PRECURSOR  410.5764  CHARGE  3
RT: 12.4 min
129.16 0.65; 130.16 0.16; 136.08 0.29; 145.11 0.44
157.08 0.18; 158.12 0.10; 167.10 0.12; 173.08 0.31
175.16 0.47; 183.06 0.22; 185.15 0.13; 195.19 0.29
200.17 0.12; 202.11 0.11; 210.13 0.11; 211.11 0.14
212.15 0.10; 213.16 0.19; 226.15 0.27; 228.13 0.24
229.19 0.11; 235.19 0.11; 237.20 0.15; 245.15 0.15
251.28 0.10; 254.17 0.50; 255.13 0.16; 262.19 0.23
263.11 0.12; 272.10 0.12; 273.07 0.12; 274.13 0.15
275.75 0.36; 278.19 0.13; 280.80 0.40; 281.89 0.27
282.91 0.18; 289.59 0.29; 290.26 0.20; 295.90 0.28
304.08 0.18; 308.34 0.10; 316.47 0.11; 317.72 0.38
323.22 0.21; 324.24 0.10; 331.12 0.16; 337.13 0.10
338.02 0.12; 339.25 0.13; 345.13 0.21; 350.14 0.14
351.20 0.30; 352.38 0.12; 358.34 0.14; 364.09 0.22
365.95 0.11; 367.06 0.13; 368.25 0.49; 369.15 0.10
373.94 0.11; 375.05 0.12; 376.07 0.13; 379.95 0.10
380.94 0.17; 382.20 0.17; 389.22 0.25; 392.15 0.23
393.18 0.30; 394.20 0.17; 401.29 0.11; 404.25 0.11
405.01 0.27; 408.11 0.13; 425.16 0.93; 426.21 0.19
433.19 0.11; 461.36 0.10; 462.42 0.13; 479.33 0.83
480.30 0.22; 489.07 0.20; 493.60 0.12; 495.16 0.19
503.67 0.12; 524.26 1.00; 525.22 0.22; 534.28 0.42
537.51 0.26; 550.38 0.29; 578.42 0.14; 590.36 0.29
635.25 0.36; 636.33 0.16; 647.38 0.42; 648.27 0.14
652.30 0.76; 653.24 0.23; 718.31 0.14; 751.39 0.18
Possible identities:
1) RPPKVQVYSR (almost certain, 99%)
Calculated mass: 1228.7040 Da
Mass error: +2.7 ppm
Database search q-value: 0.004
Protein: Beta-2-microglobulin (B2M, Q07717)
Species: Sus scrofa
Peptide ends: one end was not made by the enzyme
Peaks accounted for: 129.16 a1; 136.08 immonium Y; 157.08 y1-H2O; 175.16 y1; 226.15 a2; 245.15 y2-NH3; 254.17 b2; 262.19 y2; 280.80 b5-H2O++; 323.22 a3; 351.20 b3; 425.16 y3; 426.21 y3 13C; 479.33 b4; 480.30 b4 13C; 524.26 y4; 525.22 y4 13C; 537.51 y9++; 578.42 b5; 652.30 y5; 653.24 y5 13C; 751.39 y6

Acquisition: Species: Sus scrofa domesticus. The sample: strain: Duroc; material: seminal plasma extracellular vesicles; method: nano-LC C18, Orbitrap Fusion Lumos, positive mode, data-dependent acquisition. Protein cleavage by trypsin. The fragments were produced by HCD. Expect fragment mass errors of up to 0.5 m/z.